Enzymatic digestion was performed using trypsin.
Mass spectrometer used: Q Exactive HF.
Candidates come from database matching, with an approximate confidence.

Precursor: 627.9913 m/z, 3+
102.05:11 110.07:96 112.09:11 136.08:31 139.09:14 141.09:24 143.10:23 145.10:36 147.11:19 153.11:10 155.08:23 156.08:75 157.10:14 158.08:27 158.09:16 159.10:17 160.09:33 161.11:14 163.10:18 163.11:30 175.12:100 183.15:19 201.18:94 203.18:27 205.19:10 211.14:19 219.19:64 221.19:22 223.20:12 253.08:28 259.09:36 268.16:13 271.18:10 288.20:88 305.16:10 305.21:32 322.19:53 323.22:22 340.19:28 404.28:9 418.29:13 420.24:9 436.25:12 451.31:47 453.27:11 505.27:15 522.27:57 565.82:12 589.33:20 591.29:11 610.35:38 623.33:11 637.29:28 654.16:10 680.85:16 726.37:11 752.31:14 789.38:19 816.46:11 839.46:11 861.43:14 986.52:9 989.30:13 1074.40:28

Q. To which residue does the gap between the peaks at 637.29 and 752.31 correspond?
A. The peaks are 115.02 apart, matching aspartate (D) with residue mass 115.03.

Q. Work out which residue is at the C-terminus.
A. That is arginine (R).

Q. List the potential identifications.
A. (+304.21)-MK(+304.21)FDDN(+0.98)AEFR - 0.99

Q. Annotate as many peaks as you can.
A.
E immonium 102.05
R-NH3 immonium 112.09
y(1)-NH3 158.09
y(1) 175.12
y(2)-NH3 305.16
y(2) 322.19
b(1) 436.25
y(4) 522.27
b(4)^2 565.82
b(5)^2 623.33
y(5) 637.29
b(6)^2 680.85
y(6) 752.31

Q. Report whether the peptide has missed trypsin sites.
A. The chain stayed uncut after K2, which makes 1.

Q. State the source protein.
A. Succinate--CoA ligase [ADP-forming] subunit beta, mitochondrial (C7M84_000500, A0A3R7SY44), residues 262 to 271.

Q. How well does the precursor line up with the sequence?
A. Theoretical m/z = 627.9923, thus error = -1.7 ppm.